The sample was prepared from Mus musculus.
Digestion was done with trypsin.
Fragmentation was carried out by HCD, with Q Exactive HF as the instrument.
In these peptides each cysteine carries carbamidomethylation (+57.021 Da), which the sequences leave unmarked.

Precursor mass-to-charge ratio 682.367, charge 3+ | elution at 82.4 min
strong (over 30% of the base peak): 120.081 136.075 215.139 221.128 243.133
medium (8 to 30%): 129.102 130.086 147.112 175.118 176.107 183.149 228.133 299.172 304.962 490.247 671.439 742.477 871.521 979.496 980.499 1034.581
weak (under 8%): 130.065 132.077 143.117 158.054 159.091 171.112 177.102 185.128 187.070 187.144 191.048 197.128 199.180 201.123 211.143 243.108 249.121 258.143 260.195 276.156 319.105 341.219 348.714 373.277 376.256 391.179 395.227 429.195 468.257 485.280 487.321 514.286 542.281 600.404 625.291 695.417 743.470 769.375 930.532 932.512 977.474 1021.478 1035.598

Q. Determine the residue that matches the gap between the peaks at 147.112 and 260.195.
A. Taking the difference yields 113.083, in agreement with leucine or isoleucine (L/I), residue mass 113.084.

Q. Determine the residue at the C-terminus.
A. Lysine, i.e. K.

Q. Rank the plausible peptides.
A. LEEGLLNNQYEAALNLLK (confidence 0.99)

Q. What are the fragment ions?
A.
ion	m/z
y1	147.112
y2	260.195
y3	373.277
y3++	187.144
y4	487.321
y5	600.404
y6	671.439
y7	742.477
y8	871.521
y9	1034.581
b2	243.133
b4	429.195
b5	542.281
y1-H2O	129.102
y1-NH3	130.086
a2	215.139
a5	514.286
ALN internal	299.172
LLN internal	341.219
imm Y	136.075

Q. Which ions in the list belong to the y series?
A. y1, y2, y3, y4, y5, y6, y7, y8 and y9.

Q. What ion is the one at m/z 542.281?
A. Ion b5 is the peak at m/z 542.281: the first 5 residues (LEEGL), charge 1+.

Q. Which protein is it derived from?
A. WD repeat domain 36 (Wdr36, Q3TAQ9), residues 779 to 796.

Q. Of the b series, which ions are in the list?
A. b2, b4 and b5.